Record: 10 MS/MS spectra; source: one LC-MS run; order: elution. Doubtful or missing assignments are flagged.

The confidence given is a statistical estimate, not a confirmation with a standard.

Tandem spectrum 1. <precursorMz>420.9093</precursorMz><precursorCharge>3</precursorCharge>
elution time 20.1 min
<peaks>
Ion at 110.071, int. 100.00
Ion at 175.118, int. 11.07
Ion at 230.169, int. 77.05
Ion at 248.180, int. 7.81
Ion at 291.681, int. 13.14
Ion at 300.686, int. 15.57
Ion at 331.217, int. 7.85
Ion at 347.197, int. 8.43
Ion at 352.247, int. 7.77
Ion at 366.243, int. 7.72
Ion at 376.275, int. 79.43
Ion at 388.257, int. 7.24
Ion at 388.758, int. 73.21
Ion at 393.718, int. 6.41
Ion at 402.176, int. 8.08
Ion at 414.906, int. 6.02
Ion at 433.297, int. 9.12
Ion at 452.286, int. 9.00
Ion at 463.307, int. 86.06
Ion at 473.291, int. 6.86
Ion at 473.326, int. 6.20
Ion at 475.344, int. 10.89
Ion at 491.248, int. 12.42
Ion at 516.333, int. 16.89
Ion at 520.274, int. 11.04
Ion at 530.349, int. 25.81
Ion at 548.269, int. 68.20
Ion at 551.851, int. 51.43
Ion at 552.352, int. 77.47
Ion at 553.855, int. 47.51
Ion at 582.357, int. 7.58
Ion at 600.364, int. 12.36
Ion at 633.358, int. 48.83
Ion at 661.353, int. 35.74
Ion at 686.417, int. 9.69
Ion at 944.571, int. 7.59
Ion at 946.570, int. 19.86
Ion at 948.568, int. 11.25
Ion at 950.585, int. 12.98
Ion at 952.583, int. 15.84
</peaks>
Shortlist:
1. [+229.1629]-TC[+57.0215]GIHSK[+229.1629]	near certain
Modifications: a TMT 6/10/11-plex tag on the N-terminus, carbamidomethylation on C2 and a TMT 6/10/11-plex tag on K7
Peak annotations: 376.275 y1+, 463.307 y2+, 600.364 y3+, 300.686 y3++, 331.217 b1+, 491.248 b2+, 548.269 b3+, 661.353 b4+, 582.357 y3-H2O+, 291.681 y3-H2O++, 520.274 a3+, 633.358 a4+, 414.906 precursor-H2O+++, 110.071 immonium H, 230.169 whole tag

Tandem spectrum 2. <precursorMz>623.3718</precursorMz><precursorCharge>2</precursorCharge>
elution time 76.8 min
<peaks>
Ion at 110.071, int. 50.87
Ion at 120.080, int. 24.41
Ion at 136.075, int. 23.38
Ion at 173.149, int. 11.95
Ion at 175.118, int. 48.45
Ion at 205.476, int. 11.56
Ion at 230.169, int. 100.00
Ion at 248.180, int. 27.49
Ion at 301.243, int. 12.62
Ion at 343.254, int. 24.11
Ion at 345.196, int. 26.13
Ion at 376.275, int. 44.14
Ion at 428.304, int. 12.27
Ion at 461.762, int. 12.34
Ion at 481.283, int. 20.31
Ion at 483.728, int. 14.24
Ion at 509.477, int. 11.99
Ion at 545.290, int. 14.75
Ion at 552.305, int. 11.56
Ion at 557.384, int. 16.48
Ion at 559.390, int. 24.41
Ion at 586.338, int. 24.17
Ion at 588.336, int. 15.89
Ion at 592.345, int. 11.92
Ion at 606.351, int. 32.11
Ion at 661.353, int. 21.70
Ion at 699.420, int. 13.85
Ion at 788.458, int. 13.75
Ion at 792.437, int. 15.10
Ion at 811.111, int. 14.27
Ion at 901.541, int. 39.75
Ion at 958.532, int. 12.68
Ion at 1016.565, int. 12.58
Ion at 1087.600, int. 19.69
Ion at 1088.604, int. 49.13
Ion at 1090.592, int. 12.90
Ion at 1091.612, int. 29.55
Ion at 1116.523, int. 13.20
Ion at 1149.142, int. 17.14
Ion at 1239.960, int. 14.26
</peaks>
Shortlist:
1. [+229.1629]-DLQLGTTLR	near certain
Modifications: a TMT 6/10/11-plex tag on the N-terminus
Peak annotations: 175.118 y1+, 788.458 y7+, 901.541 y8+, 345.196 b1+, 586.338 b3+, 699.420 b4+, 958.532 b7+, 230.169 whole tag

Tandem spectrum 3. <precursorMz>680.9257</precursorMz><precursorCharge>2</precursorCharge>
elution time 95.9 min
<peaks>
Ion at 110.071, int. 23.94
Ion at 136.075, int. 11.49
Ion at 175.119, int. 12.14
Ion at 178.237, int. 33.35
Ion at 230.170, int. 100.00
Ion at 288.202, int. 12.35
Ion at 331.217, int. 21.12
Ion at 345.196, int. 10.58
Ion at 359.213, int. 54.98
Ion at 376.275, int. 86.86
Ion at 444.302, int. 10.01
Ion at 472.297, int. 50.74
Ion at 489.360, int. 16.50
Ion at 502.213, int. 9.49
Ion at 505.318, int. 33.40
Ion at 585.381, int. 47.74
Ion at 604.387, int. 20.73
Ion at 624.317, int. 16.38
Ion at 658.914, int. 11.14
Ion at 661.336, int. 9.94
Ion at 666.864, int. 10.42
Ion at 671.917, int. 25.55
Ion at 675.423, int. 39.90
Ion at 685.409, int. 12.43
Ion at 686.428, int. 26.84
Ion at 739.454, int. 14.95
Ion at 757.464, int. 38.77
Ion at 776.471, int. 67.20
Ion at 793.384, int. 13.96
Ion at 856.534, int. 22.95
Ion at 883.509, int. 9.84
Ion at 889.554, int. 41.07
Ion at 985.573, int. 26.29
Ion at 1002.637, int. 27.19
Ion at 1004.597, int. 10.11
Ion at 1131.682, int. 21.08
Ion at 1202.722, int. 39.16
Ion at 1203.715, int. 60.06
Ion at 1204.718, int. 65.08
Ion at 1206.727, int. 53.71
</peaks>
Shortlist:
1. [+229.1629]-ELLTAVEK[+229.1629]	near certain
Modifications: a TMT 6/10/11-plex tag on the N-terminus and a TMT 6/10/11-plex tag on K8
Peak annotations: 376.275 y1+, 505.318 y2+, 604.387 y3+, 675.423 y4+, 776.471 y5+, 889.554 y6+, 1002.637 y7+, 359.213 b1+, 472.297 b2+, 585.381 b3+, 686.428 b4+, 757.464 b5+, 856.534 b6+, 985.573 b7+, 739.454 b5-H2O+, 331.217 a1+, 444.302 a2+, 671.917 precursor-H2O++, 230.170 whole tag

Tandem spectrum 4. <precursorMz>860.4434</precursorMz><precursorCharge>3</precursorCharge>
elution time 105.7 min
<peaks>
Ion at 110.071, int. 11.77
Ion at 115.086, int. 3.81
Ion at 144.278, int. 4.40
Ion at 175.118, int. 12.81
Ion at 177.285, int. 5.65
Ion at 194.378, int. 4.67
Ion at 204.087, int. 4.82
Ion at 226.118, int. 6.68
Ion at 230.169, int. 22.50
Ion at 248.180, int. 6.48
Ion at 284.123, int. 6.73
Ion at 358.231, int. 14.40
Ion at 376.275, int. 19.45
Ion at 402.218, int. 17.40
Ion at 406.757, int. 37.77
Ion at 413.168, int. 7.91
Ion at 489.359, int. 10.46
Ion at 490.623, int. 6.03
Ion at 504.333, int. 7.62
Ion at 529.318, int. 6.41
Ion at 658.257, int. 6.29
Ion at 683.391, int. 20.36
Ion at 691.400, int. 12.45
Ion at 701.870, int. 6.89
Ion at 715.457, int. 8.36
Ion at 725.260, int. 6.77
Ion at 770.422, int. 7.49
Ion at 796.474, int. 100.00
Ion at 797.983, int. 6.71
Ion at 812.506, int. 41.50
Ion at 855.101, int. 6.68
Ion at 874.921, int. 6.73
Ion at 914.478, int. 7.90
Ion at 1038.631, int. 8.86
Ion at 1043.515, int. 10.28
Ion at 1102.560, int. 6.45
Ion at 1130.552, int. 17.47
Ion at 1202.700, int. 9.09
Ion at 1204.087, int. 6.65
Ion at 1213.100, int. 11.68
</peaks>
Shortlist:
1. [+229.1629]-GDPLASGSESPGEEPQPPELK[+229.1629]	near certain
Modifications: a TMT 6/10/11-plex tag on the N-terminus and a TMT 6/10/11-plex tag on K21
Peak annotations: 376.275 y1+, 489.359 y2+, 715.457 y4+, 358.231 y4++, 812.506 y5+, 406.757 y5++, 402.218 b2+, 683.391 b5+, 770.422 b6+, 914.478 b8+, 1043.515 b9+, 1130.552 b10+, 1102.560 a10+, 226.118 internal-PQ, 284.123 internal-PGE, 413.168 internal-PGEE, 230.169 whole tag

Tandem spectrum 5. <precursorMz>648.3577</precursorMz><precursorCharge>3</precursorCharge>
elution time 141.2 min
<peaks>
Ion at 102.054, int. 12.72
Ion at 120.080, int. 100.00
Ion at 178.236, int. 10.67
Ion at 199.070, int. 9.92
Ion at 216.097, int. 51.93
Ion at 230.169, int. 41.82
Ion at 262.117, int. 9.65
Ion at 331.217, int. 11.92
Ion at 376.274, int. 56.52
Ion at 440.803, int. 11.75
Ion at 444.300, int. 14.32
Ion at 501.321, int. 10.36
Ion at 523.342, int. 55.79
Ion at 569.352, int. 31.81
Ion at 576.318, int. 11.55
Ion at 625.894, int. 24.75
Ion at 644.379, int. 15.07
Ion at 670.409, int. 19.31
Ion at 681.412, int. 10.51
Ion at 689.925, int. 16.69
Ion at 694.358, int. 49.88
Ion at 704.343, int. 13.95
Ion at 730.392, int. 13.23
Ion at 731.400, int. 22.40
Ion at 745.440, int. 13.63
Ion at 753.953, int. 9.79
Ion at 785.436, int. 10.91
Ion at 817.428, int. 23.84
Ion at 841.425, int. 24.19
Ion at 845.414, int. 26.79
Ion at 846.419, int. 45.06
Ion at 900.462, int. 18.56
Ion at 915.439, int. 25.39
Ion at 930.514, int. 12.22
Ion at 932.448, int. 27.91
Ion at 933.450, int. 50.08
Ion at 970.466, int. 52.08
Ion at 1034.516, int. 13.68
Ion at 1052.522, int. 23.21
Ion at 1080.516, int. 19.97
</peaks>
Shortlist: unknown

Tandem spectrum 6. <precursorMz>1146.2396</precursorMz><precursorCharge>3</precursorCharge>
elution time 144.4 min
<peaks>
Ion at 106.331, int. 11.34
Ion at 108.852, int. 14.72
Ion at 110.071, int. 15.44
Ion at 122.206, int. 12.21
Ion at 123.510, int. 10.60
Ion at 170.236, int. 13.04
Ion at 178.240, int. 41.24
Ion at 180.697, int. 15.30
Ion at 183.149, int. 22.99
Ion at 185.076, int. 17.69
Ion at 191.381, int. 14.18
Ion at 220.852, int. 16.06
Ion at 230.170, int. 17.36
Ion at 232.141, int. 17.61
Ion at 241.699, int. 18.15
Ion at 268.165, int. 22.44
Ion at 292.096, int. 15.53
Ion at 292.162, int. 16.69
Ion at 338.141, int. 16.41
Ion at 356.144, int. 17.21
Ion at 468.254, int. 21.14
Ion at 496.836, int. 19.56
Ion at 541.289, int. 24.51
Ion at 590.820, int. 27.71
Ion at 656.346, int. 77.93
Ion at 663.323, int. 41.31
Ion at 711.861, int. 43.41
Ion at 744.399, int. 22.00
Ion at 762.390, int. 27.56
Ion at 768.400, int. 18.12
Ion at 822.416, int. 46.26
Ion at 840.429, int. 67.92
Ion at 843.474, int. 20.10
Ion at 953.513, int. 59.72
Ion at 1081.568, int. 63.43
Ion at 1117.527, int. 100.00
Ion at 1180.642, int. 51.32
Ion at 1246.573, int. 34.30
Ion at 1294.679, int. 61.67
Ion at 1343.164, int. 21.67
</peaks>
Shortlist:
1. [+229.1629]-APEEPSIQVNPLGISVNSEEPEEVATC[+57.0215]VGR	very likely
Modifications: a TMT 6/10/11-plex tag on the N-terminus and carbamidomethylation on C27
Peak annotations: 232.141 y2+, 663.323 y6+, 762.390 y7+, 1117.527 y10+, 1246.573 y11+, 656.346 b4+, 840.429 b6+, 953.513 b7+, 1081.568 b8+, 1180.642 b9+, 1294.679 b10+, 822.416 b6-H2O+, 268.165 internal-PLG, 356.144 internal-PEE, 230.170 whole tag

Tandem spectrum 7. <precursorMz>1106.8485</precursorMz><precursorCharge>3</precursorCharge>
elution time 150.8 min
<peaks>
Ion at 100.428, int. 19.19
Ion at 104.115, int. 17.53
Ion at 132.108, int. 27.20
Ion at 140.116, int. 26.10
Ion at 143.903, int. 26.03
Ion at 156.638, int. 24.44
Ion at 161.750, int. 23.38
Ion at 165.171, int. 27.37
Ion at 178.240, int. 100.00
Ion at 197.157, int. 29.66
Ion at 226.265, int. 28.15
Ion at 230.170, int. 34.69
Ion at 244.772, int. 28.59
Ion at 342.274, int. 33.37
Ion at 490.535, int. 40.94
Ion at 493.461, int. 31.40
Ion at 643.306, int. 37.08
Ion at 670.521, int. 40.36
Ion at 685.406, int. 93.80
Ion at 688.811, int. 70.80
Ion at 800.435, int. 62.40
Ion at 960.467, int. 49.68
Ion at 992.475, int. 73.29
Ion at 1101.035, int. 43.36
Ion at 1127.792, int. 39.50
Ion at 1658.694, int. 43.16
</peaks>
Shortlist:
1. [+229.1629]-QVEVDC[+57.0215]QQC[+57.0215]MLEILDTAGTEQFTAM[+15.9949]R	toss-up
2. [+229.1629]-QVEVDC[+57.0215]QQC[+57.0215]M[+15.9949]LEILDTAGTEQFTAMR	long shot
The site of the modification is ambiguous.
Peak annotations (first sequence): 685.406 b4+, 800.435 b5+, 960.467 b6+, 992.475 y9-CH4SO+, 230.170 whole tag

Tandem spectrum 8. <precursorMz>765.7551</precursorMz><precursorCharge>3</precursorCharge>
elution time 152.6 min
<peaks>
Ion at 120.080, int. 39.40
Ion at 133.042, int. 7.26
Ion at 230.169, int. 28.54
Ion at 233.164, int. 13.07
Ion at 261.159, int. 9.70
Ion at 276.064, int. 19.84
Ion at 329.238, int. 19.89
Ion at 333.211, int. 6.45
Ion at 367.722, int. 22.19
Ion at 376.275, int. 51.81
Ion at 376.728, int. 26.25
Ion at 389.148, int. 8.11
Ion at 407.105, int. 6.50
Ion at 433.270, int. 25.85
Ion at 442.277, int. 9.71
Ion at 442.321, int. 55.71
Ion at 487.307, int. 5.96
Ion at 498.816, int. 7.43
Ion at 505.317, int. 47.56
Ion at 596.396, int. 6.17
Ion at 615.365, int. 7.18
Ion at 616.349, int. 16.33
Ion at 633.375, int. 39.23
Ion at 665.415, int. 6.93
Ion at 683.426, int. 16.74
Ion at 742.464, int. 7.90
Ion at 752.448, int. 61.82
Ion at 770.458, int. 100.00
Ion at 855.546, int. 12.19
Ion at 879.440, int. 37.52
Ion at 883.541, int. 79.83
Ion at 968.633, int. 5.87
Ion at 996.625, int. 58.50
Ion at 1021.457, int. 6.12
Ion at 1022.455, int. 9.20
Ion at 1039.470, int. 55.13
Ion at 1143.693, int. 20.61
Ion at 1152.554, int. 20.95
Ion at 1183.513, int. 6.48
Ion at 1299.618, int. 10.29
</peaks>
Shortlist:
1. [+229.1629]-VLPGSSILFLC[+57.0215]DMQEK[+229.1629]	near certain
Modifications: a TMT 6/10/11-plex tag on the N-terminus, carbamidomethylation on C11 and a TMT 6/10/11-plex tag on K16
Peak annotations: 376.275 y1+, 505.317 y2+, 633.375 y3+, 879.440 y5+, 1039.470 y6+, 1152.554 y7+, 1299.618 y8+, 329.238 b1+, 442.321 b2+, 596.396 b4+, 683.426 b5+, 770.458 b6+, 883.541 b7+, 996.625 b8+, 1143.693 b9+, 487.307 y2-H2O+, 615.365 y3-H2O+, 616.349 y3-NH3+, 1021.457 y6-H2O+, 665.415 b5-H2O+, 752.448 b6-H2O+, 742.464 a6+, 855.546 a7+, 968.633 a8+, 233.164 internal-LF-CO, 261.159 internal-LF, 276.064 internal-C[+57.0215]D, 389.148 internal-LC[+57.0215]D, 407.105 internal-C[+57.0215]DM, 120.080 immonium F, 133.042 immonium C(cam), 230.169 whole tag

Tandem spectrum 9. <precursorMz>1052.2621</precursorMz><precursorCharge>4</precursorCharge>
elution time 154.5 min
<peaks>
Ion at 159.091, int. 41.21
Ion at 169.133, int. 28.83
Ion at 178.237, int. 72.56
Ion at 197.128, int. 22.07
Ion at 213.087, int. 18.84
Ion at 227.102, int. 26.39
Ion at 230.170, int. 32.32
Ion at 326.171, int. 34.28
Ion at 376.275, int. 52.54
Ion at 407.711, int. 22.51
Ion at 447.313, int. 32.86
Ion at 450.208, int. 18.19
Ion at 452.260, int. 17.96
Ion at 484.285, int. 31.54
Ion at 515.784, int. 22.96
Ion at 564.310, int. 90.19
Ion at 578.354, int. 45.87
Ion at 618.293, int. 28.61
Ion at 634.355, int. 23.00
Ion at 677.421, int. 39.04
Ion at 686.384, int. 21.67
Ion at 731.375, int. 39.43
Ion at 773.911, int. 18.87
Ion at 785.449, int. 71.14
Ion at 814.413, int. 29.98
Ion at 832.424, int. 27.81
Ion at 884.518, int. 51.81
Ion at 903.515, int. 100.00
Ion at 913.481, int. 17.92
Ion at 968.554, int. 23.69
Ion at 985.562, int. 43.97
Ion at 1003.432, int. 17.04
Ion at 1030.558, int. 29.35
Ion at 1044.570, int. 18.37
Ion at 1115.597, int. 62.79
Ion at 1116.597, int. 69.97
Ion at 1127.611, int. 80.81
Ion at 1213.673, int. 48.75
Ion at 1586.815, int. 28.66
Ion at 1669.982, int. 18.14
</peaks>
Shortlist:
1. [+229.1629]-DDSAITVLTGNGDYYSSGNDLTNFTDIPPEGIEEK[+229.1629]	toss-up
Peak annotations: 376.275 y1+, 634.355 y3+, 1030.558 y7+, 515.784 y7++, 1127.611 y8+, 564.310 y8++, 618.293 b4+, 731.375 b5+, 832.424 b6+, 1044.570 b8+, 1586.815 y12-NH3+, 814.413 b6-H2O+, 913.481 b7-H2O+, 326.171 internal-DIP, 230.170 whole tag

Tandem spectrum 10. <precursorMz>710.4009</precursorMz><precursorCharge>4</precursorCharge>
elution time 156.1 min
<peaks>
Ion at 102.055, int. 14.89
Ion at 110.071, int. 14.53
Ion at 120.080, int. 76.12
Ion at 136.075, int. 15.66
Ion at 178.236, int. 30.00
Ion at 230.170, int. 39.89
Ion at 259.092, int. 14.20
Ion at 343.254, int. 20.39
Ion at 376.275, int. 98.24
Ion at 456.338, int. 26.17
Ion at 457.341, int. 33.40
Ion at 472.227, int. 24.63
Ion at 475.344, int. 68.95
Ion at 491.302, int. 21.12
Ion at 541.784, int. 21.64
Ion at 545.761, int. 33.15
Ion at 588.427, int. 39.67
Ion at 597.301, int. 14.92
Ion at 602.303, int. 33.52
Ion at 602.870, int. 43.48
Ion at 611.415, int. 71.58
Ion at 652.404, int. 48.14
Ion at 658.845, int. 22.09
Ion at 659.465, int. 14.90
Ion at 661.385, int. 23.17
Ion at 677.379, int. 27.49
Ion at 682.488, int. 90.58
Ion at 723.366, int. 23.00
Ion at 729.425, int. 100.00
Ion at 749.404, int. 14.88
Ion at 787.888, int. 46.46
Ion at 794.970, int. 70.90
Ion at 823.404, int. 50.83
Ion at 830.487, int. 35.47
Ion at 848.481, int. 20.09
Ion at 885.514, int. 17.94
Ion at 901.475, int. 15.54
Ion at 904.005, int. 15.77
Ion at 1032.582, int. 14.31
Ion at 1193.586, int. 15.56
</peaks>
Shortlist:
1. [+229.1629]-K[+229.1629]DLFLEVLGDAM[+15.9949]FGVPSVTVAR	very likely
Modifications: a TMT 6/10/11-plex tag on the N-terminus, a TMT 6/10/11-plex tag on K1 and oxidation on M12
Peak annotations: 729.425 y7+, 885.514 y9+, 1032.582 y10+, 602.870 b6++, 652.404 b7++, 794.970 b10++, 830.487 b11++, 904.005 b12++, 102.055 immonium E, 120.080 immonium F, 230.170 whole tag

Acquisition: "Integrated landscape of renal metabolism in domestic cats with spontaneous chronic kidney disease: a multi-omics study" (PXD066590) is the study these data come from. The biological material was derived from Felis catus. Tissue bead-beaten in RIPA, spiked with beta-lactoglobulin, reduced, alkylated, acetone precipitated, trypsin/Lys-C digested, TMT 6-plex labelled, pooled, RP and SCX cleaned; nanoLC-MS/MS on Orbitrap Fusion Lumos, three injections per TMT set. Experimental condition: material: kidney cortex. Proteolysis was carried out with trypsin. Measurements were performed with Orbitrap Fusion Lumos as the instrument.